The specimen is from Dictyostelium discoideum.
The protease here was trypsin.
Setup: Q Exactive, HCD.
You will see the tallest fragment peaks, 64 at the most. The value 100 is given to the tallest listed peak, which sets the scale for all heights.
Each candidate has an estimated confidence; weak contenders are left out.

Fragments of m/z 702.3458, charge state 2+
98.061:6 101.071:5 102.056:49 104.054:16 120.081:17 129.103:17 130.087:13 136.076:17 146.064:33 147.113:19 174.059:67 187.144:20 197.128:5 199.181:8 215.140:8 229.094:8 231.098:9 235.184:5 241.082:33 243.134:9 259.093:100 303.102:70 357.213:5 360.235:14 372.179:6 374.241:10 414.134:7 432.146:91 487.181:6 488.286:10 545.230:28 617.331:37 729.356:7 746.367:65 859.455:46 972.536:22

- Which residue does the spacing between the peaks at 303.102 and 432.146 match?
  Observed difference: 129.044. Matching residue: glutamate (E). Residue mass: 129.043.

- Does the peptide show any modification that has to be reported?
  Yes, it carries acetylation on the N-terminus.

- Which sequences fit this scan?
  [Acetyl]-MEELIEENNIK
P(correct): 99%
Also possible: none close

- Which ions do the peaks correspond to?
  y1 (147.113); y3 (374.241); y4 (488.286); y5 (617.331); y6 (746.367); y7 (859.455); y8 (972.536); b1 (174.059); b2 (303.102); b3 (432.146); b4 (545.230); y1-H2O (129.103); y1-NH3 (130.087); y3-NH3 (357.213); b3-H2O (414.134); a1 (146.064); internal EL-CO (215.140); internal NN (229.094); internal EE-CO (231.098); internal EE-H2O (241.082); internal EL (243.134); internal EE (259.093); internal EEL (372.179); internal EENN (487.181); imm. E (102.056); imm. M (104.054)

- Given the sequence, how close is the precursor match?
  That is an error of +8.6 ppm, since the calculated m/z is 702.3398.

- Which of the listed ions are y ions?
  y1, y3, y4, y5, y6, y7 and y8.

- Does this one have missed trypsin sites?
  Missed sites: 0.